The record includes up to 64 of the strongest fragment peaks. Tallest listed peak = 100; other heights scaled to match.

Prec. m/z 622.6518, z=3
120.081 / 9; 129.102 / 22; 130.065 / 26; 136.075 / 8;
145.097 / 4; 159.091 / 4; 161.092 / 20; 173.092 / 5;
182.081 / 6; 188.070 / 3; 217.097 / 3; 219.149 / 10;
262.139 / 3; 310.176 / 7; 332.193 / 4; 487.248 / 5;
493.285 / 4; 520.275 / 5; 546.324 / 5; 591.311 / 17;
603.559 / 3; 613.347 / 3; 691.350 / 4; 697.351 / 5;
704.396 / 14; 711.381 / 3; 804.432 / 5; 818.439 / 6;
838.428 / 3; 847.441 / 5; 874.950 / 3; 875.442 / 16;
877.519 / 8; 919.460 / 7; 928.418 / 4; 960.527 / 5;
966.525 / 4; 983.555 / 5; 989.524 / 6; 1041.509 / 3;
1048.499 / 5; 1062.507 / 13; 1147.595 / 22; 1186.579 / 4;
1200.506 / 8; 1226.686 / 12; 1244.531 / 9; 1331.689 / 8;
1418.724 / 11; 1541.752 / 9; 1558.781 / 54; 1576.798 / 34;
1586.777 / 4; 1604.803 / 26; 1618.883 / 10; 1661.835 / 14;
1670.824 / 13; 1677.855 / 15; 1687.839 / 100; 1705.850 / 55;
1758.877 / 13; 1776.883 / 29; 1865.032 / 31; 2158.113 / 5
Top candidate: KDYIALNEDLRSWTAA (low) / KDYLALNEDLRSWTAA (low)
Mass alone cannot separate the I and L versions.
Precursor neutral mass: 1864.934 Da
Peak identities (best match):
136.075  imm Y
145.097  internal-TA-CO
159.091  imm W
161.092  y2
173.092  internal-TA
262.139  y3
520.275  b4
591.311  b5
691.350  y6
704.396  b6
804.432  y7
818.439  b7
919.460  y8
1048.499  y9
1062.507  b9
1331.689  b11
1418.724  b12
1576.798  a13
1604.803  b13
1677.855  a14
1687.839  b14-H2O
1705.850  b14
1758.877  b15-H2O
1776.883  b15

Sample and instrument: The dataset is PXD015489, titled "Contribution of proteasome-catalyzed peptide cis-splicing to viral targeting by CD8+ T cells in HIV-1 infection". Source species: Homo sapiens. Conditions of this sample: strain: C8166; material: T cell line cells; treatment: uninfected; extract: HLA class I-bound peptides (W6/32 immunoprecipitation). The peptides were measured without protease digestion. The data come from Orbitrap Fusion Lumos.